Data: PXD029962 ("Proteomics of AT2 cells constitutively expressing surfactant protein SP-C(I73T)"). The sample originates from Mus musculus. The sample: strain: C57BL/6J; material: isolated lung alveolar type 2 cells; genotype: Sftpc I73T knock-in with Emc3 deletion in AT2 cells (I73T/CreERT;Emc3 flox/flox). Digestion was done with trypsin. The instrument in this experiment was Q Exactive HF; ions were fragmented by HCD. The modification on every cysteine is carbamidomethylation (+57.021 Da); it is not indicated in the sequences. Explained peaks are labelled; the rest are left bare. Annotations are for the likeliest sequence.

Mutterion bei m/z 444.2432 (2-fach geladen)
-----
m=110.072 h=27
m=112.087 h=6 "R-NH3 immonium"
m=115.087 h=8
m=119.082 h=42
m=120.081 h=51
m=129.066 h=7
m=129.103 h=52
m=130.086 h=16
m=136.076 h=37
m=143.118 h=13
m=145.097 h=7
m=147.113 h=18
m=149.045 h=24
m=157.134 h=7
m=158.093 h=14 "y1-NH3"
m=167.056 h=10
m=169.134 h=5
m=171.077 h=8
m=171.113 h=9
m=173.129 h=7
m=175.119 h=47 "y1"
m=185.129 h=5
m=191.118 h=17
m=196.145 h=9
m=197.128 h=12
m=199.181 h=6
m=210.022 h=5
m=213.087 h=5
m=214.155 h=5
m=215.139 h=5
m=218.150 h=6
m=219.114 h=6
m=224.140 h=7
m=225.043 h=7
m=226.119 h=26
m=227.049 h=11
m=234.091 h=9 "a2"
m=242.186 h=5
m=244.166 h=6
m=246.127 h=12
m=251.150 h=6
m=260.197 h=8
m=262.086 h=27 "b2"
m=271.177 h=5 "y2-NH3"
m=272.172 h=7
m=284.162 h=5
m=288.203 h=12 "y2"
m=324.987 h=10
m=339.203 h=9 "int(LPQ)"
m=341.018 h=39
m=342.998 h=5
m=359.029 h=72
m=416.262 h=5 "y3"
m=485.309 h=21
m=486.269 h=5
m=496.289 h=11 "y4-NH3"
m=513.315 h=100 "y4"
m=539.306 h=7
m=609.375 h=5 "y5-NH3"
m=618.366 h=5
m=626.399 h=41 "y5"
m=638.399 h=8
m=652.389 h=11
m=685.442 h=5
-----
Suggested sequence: TCLPQIR, 99%
Theoretical neutral mass: 886.4695 Da
Matched intensity: 29%
Cleavages seen: 5 of 6
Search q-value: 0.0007
Protein's organism: Mus musculus
Order not fixed by the main ion series: T1-C2